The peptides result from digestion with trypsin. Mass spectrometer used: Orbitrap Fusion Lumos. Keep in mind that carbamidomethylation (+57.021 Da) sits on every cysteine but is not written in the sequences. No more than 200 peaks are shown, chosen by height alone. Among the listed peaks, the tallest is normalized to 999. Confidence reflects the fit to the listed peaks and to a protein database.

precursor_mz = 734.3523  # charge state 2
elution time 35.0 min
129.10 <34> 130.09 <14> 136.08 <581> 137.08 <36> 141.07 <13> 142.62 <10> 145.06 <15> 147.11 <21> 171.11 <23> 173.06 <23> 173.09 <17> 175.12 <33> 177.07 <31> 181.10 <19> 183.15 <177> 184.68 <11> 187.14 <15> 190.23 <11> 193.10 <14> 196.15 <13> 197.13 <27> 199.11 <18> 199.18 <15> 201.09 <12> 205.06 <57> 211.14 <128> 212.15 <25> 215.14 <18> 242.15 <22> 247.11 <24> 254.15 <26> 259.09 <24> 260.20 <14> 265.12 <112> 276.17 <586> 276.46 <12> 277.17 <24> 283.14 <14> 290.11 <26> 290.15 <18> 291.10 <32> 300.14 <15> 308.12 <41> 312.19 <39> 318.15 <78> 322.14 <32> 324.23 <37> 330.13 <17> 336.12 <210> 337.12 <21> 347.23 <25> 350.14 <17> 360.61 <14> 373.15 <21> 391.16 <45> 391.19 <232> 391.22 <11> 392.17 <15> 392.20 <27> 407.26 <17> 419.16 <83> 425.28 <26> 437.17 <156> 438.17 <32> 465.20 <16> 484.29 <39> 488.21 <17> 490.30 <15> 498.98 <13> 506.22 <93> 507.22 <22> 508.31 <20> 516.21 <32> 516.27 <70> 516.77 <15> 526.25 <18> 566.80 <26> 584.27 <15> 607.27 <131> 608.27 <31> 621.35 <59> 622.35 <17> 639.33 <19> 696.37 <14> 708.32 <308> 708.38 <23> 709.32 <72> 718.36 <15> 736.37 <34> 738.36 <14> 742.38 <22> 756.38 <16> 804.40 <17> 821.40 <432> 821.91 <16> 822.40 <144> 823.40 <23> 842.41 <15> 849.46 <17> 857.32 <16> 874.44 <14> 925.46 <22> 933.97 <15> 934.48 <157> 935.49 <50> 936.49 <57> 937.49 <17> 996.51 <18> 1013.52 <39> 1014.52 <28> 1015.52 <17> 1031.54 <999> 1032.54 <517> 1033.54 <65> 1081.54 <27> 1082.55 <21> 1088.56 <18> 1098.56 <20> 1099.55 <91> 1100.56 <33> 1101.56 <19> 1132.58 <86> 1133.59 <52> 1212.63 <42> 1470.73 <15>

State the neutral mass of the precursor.
Neutral mass: 1466.690 Da; formula: (m/z − 1.00728) × 2.

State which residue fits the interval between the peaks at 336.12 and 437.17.
With a residue mass of 101.05, threonine (T) matches the gap of 101.05.

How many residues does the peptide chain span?
Its length is 13 residues.

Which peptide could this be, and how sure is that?
DGYTPILTTN(deam)DTR
Match confidence: 99%

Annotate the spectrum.
136.08 -> immonium Y; 137.08 -> immonium Y M+1; 145.06 -> a2; 171.11 -> internal TP-CO; 173.06 -> b2; 175.12 -> y1; 181.10 -> internal TP-H2O; 183.15 -> internal PI-CO; 187.14 -> internal LT-CO; 197.13 -> internal LT-H2O; 199.11 -> internal TP; 211.14 -> internal PI; 212.15 -> internal PI M+1; 215.14 -> internal LT; 247.11 -> internal YT-H2O; 265.12 -> internal YT; 276.17 -> y2; 277.17 -> y2 M+1; 308.12 -> a3; 312.19 -> internal TPI; 322.14 -> internal GYT; 324.23 -> internal PIL; 336.12 -> b3; 337.12 -> b3 M+1; 391.19 -> y3; 392.20 -> y3 M+1; 419.16 -> b4-H2O; 425.28 -> internal TPIL; 437.17 -> b4; 438.17 -> b4 M+1; 488.21 -> y4-H2O; 506.22 -> y4; 507.22 -> y4 M+1; 516.21 -> b5-H2O; 516.27 -> y9++; 516.77 -> y9++ M+1; 566.80 -> y10++; 607.27 -> y5; 608.27 -> y5 M+1; 639.33 -> y11-H2O++; 708.32 -> y6; 709.32 -> y6 M+1; 742.38 -> b7-H2O; 821.40 -> y7; 822.40 -> y7 M+1; 823.40 -> y7 M+2; 934.48 -> y8; 935.49 -> y8 M+1; 936.49 -> y8 M+2; 937.49 -> y8 M+3; 1013.52 -> y9-H2O; 1014.52 -> y9-H2O M+1; 1031.54 -> y9; 1032.54 -> y9 M+1; 1033.54 -> y9 M+2; 1132.58 -> y10; 1133.59 -> y10 M+1

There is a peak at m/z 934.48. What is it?
Identity of m/z 934.48: y8 - the last 8 residues (ILTTNDTR), charge 1+.

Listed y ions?
y1, y2, y3, y4, y5, y6, y7, y8, y9 and y10.

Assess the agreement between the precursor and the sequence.
Calculation gives m/z 734.3517, hence an error of +0.8 ppm.

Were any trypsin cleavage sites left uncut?
No, none.